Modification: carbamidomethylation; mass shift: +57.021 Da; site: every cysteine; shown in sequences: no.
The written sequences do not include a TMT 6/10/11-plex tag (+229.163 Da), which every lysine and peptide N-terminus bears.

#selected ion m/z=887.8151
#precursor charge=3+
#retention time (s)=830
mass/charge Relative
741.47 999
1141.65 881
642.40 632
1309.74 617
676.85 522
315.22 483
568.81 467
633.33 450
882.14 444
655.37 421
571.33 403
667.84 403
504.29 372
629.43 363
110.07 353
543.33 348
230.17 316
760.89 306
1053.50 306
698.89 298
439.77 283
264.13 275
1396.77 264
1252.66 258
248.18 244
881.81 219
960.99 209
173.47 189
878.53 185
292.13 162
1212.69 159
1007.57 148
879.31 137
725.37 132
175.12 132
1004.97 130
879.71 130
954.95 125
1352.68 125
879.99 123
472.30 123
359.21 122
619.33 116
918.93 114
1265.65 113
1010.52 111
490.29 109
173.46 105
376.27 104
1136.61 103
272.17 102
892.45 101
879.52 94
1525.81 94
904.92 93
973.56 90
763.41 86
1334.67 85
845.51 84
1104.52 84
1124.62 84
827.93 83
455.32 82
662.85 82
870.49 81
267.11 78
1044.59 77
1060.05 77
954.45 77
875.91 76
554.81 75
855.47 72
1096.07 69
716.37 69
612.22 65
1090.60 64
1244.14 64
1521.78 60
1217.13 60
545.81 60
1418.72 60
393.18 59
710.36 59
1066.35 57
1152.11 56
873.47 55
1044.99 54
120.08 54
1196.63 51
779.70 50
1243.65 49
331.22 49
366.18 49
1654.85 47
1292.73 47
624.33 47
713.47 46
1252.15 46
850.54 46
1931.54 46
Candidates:
1. ELAVVHEEESPAPAQTDKPR - very strong, 99%
Share of listed intensity explained: 74%; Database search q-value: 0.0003; Protein: Nucleoporin NUP145 (NUP145, G0SAK3); Residues: 832-851; Neutral mass: 2660.423 Da; Residues whose order the peaks leave open: T16-D17
Fragment assignments: imm H (110.07), y1 (175.12), whole tag (230.17), internal HE (267.11), y2 (272.17), y3 2+ (315.22), a1 (331.22), b1 (359.21), internal VHE (366.18), b6 2+ (439.77), internal KP (455.32), b2 (472.30), b7 2+ (504.29), b3 (543.33), b8 2+ (568.81), y8 2+ (571.33), b9-H2O 2+ (624.33), y3 (629.43), b9 2+ (633.33), b4 (642.40), y10 2+ (655.37), b10-H2O 2+ (667.84), b10 2+ (676.85), y11 2+ (698.89), a5 (713.47), b11-H2O 2+ (716.37), b11 2+ (725.37), b5 (741.47), b12 2+ (760.89), y12 2+ (763.41), y13 2+ (827.93), y5 (845.51), a6 (850.54), b6 (878.53), p-H2O 3+ (881.81), p-NH3 3+ (882.14), y14 2+ (892.45), y15 2+ (960.99), y6 (973.56), b7 (1007.57), y16 2+ (1010.52), y7 (1044.59), y17 2+ (1060.05), y8-NH3 (1124.62), b8 (1136.61), y8 (1141.65), y19 2+ (1152.11), y9 (1212.69), b9 (1265.65), y10 (1309.74), b10-H2O (1334.67), b10 (1352.68), y11 (1396.77), y12 (1525.81), y13 (1654.85)

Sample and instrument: The sample is from Thermochaetoides thermophila. Experimental condition: strain: CGMCC 3.17990; material: mycelium; medium: CCM medium; time: 3 days growth; temperature: 30, 50 and 55 °C mixed in one TMT set; fraction: 4. The digest was prepared with trypsin. Instrument: Q Exactive Plus, HCD.